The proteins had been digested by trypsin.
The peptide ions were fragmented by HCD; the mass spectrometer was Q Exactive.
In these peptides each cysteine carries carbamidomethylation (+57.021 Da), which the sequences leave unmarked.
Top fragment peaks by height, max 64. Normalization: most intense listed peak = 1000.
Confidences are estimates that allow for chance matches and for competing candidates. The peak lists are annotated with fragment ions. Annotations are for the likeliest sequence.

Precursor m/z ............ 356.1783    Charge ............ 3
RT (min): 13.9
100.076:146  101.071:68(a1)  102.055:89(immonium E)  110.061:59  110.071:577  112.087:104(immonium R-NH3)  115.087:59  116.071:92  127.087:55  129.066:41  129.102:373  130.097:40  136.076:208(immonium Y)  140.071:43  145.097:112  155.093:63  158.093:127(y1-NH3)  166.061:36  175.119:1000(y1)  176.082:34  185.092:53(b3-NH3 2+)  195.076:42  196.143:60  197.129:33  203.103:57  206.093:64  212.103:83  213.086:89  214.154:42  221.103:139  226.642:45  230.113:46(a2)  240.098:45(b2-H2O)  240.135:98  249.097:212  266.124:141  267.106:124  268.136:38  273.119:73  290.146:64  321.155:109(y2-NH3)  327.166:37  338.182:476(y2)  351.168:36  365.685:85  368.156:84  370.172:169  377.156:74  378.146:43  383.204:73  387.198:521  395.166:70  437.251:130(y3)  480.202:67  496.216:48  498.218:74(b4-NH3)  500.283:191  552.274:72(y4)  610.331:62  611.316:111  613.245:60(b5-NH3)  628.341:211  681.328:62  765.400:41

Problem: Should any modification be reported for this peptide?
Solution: No, none to report.

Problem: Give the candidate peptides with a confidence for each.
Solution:
- QEKEDVYR | very high

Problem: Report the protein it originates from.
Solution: Myosin heavy chain, muscle (Mhc, P05661), residues 343 to 350 (other genes whose proteins hold it: 2).

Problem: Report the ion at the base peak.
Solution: At m/z 175.119: y1, corresponding to the last residue (R), charge 1+.

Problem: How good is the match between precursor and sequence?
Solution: The expected m/z is 356.1770, making the error +3.7 ppm.